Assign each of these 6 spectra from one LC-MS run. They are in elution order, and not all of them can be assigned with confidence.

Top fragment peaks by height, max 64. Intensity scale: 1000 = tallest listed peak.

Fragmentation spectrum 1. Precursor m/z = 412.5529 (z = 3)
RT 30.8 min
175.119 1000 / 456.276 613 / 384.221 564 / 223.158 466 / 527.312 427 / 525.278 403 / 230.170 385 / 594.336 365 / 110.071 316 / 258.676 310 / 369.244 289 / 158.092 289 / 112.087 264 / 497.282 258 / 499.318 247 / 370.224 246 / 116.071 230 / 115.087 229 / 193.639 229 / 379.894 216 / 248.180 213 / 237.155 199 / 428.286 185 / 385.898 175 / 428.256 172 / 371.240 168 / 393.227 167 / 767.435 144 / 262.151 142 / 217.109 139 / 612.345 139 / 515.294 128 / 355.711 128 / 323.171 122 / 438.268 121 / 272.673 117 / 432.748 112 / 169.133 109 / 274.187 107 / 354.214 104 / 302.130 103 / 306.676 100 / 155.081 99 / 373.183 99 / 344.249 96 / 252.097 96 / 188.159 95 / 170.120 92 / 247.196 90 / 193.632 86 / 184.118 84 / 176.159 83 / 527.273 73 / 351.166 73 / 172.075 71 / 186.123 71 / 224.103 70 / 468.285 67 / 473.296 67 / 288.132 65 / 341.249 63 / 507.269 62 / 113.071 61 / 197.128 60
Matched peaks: y(1) (175.119), y(2) (274.187), y(3) (371.240), y(3)++ (186.123), y(4) (428.256), b(1)++ (193.639), b(2)++ (237.155), b(3)++ (272.673), y(1)-NH3 (158.092), y(3)-NH3 (354.214), y(5)-H3PO4 (497.282), y(6)-H3PO4 (594.336), b(2)-NH3 (456.276), b(3)-NH3 (527.312), b(5)-H3PO4++ (355.711), b(6)-H3PO4 (767.435), b(6)-H3PO4++ (384.221), b(7)-H3PO4++ (432.748), prec-H3PO4+++ (379.894), internal GP (155.081), internal PV-CO (169.133), internal PV (197.128), R-NH3 immonium (112.087), tag ion (230.170)
Best hit: (tmt)-RSAPS(ph)GPVR - firm
Error: -1.4 ppm
Explained intensity: 51%
Bond coverage: 7 of 8
Protein: RNA-binding motif protein, X chromosome (RBMX, P38159)
Species: Homo sapiens

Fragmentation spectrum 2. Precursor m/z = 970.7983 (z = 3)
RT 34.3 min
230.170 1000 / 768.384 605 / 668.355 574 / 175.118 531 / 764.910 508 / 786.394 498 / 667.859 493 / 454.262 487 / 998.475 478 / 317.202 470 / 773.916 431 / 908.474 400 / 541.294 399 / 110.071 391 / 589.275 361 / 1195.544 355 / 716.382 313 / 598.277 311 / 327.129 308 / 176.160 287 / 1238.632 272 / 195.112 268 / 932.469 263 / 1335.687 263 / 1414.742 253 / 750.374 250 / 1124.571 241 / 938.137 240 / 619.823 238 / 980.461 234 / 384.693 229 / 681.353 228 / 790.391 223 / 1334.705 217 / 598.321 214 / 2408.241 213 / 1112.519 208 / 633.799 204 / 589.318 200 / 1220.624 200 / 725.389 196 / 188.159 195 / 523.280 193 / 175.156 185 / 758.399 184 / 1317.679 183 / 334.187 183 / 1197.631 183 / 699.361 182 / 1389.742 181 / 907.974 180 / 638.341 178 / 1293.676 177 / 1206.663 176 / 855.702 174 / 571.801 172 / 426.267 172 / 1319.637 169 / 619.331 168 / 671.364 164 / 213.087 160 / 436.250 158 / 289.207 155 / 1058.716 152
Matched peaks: y(1) (175.118), b(1) (317.202), b(2) (454.262), b(3) (541.294), b(4) (598.321), b(5) (699.361), b(6) (786.394), b(8) (998.475), b(9) (1112.519), b(20)++ (1124.571), y(7)-H3PO4 (790.391), y(11)-H3PO4++ (619.331), y(12)-H3PO4 (1334.705), y(12)-H3PO4++ (667.859), y(13)-H3PO4++ (716.382), y(14)-H3PO4++ (764.910), y(17)-H3PO4++ (907.974), b(2)-H2O (436.250), b(3)-H2O (523.280), b(5)-H2O (681.353), b(6)-H2O (768.384), b(6)-H2O++ (384.693), b(8)-H2O (980.461), b(10)-H2O (1195.544), b(10)-H2O++ (598.277), b(11)-H2O++ (633.799), a(1) (289.207), a(2) (426.267), a(5) (671.364), a(6) (758.399), prec-H3PO4+++ (938.137), internal PP (195.112), internal PD (213.087), internal PDN (327.129), H immonium (110.071), tag ion (230.170), y(12)-H3PO4++ isotope (668.355)
Best hit: (tmt)-SHSGTSPDNTAPPPPPPRPQPSHS(ph)R - tentative; or (tmt)-SHSGTSPDNTAPPPPPPRPQPS(ph)HSR - tentative
Localization is not certain.
Protein: RalBP1-associated Eps domain-containing protein 1 (REPS1, Q96D71)
Species: Homo sapiens

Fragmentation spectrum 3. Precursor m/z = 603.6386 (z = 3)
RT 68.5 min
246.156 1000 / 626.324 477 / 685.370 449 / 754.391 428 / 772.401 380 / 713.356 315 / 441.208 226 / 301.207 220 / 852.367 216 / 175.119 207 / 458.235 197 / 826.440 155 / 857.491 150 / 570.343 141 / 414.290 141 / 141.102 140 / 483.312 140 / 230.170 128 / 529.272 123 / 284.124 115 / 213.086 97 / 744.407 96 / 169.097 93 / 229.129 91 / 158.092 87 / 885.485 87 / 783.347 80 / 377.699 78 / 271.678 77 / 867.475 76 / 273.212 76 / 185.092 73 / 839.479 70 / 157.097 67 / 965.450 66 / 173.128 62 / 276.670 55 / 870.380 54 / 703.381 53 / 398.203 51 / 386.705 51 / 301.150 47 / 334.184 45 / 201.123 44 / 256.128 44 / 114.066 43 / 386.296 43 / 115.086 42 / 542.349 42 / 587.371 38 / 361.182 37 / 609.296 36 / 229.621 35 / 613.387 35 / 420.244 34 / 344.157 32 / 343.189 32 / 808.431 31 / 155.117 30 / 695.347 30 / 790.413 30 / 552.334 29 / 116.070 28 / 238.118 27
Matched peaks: y(1) (175.119), y(2) (246.156), y(3) (361.182), y(4) (458.235), y(4)++ (229.621), y(5) (529.272), y(6) (626.324), y(7) (713.356), y(8) (826.440), b(1) (301.207), b(2) (414.290), b(5) (783.347), b(6) (870.380), y(1)-NH3 (158.092), y(2)-NH3 (229.129), y(3)-NH3 (344.157), y(4)-NH3 (441.208), y(6)-NH3 (609.296), y(7)-H2O (695.347), y(8)-H2O (808.431), b(3)-H3PO4 (483.312), b(4)-H3PO4 (570.343), b(5)-H3PO4 (685.370), b(6)-H3PO4 (772.401), b(6)-H2O (852.367), b(7)-H3PO4 (885.485), b(7)-H2O (965.450), a(1) (273.212), a(2) (386.296), internal PA-CO (141.102), internal SP-CO (157.097), internal PA (169.097), internal SI-CO (173.128), internal SP (185.092), internal SI (201.123), internal PD (213.086), internal SPA-H2O (238.118), internal SPA (256.128), internal APD (284.124), tag ion (230.170)
Best hit: (tmt)-ALS(ph)SDSILSPAPDAR - fair; or (tmt)-ALSS(ph)DSILSPAPDAR - speculative
Localization is not certain.
Protein: Mitotic interactor and substrate of PLK1 (MISP, Q8IVT2)
Species: Homo sapiens

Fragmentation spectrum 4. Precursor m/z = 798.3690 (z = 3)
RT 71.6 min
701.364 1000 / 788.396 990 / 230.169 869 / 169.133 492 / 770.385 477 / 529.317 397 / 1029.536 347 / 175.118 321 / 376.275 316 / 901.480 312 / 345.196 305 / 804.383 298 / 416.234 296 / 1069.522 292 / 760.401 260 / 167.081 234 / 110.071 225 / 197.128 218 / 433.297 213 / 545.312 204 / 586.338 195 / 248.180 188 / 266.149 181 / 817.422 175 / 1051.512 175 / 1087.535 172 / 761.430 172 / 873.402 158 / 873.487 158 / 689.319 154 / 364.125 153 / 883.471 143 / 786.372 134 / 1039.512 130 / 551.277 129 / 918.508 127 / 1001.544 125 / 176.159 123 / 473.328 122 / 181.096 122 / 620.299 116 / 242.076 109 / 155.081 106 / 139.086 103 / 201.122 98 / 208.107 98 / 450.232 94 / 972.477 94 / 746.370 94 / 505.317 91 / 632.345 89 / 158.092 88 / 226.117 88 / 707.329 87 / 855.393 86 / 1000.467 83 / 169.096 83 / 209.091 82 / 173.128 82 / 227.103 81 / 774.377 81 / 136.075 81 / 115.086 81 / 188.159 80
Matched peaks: y(1) (175.118), y(4) (450.232), y(5) (551.277), b(1) (345.196), b(2) (416.234), b(3) (529.317), b(4) (586.338), b(5) (701.364), b(6) (788.396), b(7) (901.480), b(8) (1029.536), y(1)-NH3 (158.092), y(6)-H3PO4 (620.299), y(7)-H3PO4 (707.329), y(8)-H3PO4 (804.383), y(16)-H3PO4++ (855.393), b(6)-H2O (770.385), b(7)-H2O (883.471), a(6) (760.401), a(7) (873.487), a(8) (1001.544), internal VP-CO (169.133), internal SL-CO (173.128), internal VP (197.128), internal SL (201.122), internal PVS(ph) (364.125), tag ion (230.169)
Best hit: (tmt)-DALGDSLQVPVS(ph)PSS(ph)TTSSR - fair; or (tmt)-DALGDSLQVPVS(ph)PS(ph)STTSSR - speculative
Localization is not certain.
Protein: PALM2-AKAP2 fusion protein (PALM2AKAP2, Q9Y2D5)
Species: Homo sapiens

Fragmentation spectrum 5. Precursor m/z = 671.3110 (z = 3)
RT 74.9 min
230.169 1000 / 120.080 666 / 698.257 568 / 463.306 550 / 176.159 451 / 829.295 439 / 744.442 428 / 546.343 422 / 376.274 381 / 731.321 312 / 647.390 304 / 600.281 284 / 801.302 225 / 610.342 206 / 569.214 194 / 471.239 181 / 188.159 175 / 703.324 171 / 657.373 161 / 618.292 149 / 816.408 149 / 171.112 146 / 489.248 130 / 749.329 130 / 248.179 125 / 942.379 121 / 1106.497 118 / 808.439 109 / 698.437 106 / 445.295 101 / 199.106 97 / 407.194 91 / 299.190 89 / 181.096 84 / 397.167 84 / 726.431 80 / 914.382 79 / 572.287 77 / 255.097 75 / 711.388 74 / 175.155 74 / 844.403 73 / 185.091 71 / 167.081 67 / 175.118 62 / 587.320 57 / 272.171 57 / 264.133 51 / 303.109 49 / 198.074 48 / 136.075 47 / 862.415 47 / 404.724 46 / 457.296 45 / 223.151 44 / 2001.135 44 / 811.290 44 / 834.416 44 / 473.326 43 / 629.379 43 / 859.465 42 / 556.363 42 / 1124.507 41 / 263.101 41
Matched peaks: y(1) (376.274), y(2) (463.306), y(3) (610.342), y(4) (711.388), y(5) (808.439), y(5)++ (404.724), b(1) (397.167), b(3) (569.214), b(4) (698.257), b(5) (829.295), b(6) (942.379), y(2)-H2O (445.295), y(2)-H2O++ (223.151), y(3)-CH4SO (546.343), y(4)-CH4SO (647.390), y(5)-CH4SO (744.442), y(6)-CH4SO (859.465), b(3)-H3PO4 (471.239), b(4)-H3PO4 (600.281), b(5)-H3PO4 (731.321), b(5)-H2O (811.290), b(6)-H3PO4 (844.403), b(8)-H3PO4 (1106.497), a(5) (801.302), a(6) (914.382), internal PT-CO (171.112), internal PT-H2O (181.096), internal PT (199.106), internal FD (263.101), F immonium (120.080), tag ion (230.169)
Best hit: (tmt)-S(ph)GDEMIFDPTM(ox)SK(tmt) - firm
Error: +1.3 ppm
Explained intensity: 71%
Bond coverage: 10 of 12
Protein: Eukaryotic translation initiation factor 2 subunit 2 (EIF2S2, P20042)
Species: Homo sapiens

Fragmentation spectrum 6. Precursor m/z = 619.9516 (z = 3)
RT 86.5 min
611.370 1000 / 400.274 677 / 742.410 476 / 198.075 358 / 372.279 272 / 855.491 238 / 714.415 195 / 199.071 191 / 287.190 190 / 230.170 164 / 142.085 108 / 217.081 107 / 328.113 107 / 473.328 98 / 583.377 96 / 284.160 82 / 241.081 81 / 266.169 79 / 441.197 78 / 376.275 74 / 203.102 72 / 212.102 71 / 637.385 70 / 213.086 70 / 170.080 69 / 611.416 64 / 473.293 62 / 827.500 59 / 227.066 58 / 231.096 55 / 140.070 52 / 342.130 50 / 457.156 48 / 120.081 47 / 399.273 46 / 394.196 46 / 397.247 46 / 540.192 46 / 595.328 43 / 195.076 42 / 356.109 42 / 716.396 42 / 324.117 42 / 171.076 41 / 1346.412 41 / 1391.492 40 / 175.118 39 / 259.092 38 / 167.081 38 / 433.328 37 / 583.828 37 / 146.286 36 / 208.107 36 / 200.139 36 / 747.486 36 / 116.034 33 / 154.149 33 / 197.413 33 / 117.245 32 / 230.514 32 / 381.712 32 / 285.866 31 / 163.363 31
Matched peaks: b(1) (287.190), b(2) (400.274), b(4) (611.370), b(5) (742.410), b(6) (855.491), y(2)-H2O (217.081), a(2) (372.279), a(4) (583.377), a(5) (714.415), a(6) (827.500), internal ET-CO (203.102), internal PN (212.102), internal ET-H2O (213.086), internal ET (231.096), internal EE-H2O (241.081), internal EE (259.092), tag ion (230.170)
Best hit: (tmt)-GIPNMLLS(ph)EEETES - fair; or (tmt)-GIPNMLLSEEET(ph)ES - speculative
Localization is not certain.
Protein: Multifunctional methyltransferase subunit TRM112-like protein (TRMT112, Q9UI30)
Species: Homo sapiens

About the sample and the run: The sample is from Homo sapiens. Cells treated with JPH203 for 1 day; proteins digested, TMT-labelled, phosphopeptides enriched by immobilized metal affinity chromatography (IMAC) or whole proteome analysed; fractionated; LC-MS/MS on Q Exactive with MS2-based TMT quantitation. Experimental condition: strain: KKU-213; material: biliary tract cancer cells; extract: IMAC phosphopeptide enrichment. Proteolysis: trypsin. The peptides were measured on Q Exactive.